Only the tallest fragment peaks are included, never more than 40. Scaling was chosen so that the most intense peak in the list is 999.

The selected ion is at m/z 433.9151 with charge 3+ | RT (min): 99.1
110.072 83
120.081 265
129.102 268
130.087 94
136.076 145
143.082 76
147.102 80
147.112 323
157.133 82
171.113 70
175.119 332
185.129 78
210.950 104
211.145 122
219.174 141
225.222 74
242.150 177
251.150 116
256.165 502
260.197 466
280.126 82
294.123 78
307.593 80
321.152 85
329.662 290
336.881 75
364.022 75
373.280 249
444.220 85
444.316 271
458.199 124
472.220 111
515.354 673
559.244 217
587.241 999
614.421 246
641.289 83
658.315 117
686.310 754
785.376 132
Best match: DGREEVVAALLK (confidence 99%)
Chemical formula: C56H98N16O19
Calculated mass: 1298.7194 Da
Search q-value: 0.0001
Observed mass: 1298.723 Da
Identified fragments:
y1-H2O+	129.102
y1-NH3+	130.087
int. AA	143.082
y1+	147.112
int. AL-CO	157.133
int. VA	171.113
int. AL	185.129
int. VAA	242.150
int. AAL	256.165
y2+	260.197
b5++	294.123
y3+	373.280
y4+	444.316
b4+	458.199
y5+	515.354
a5+	559.244
b5+	587.241
y6+	614.421
a6+	658.315
b6+	686.310
b7+	785.376

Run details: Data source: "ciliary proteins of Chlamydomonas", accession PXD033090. Sample origin: Chlamydomonas reinhardtii. The sample: strain: 21gr (CC-1690, mt+); genotype: wild type; material: cilia. The protease here was trypsin. The mass spectrometer used was Q Exactive HF, with HCD as the fragmentation method.